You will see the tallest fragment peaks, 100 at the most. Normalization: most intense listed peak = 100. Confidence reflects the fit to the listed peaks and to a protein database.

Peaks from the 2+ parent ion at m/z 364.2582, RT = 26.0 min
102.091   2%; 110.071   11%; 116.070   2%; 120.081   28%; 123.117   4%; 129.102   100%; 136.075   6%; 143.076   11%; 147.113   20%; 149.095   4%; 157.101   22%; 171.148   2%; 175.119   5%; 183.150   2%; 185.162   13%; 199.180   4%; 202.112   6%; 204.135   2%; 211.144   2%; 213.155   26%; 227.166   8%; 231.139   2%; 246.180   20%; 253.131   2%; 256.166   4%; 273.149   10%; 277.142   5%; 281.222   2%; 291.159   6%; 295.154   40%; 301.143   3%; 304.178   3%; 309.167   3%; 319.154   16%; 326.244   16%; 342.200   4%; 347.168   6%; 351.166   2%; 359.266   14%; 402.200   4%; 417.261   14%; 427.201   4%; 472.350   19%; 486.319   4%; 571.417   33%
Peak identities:
| m/z | ion |
|---|---|
| 147.113 | y1 +K |
| 246.180 | y2 +V |
| 359.266 | y3 +I |
| 472.350 | y4 +L |
| 571.417 | y5 +V |
| 256.166 | b3 +GVV |
| 129.102 | a2 |
| 326.244 | internal VLI |
Best hit: GVVLIVK
ID confidence: almost certain
Mods: none
Theoretical neutral mass: 726.5004 Da
Intensity explained: 44%
Bond coverage: 5 of 6
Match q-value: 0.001
Precursor neutral mass: 726.502 Da
Residues whose order the peaks leave open: G1-V2

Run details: The peptides come from proteins digested with trypsin.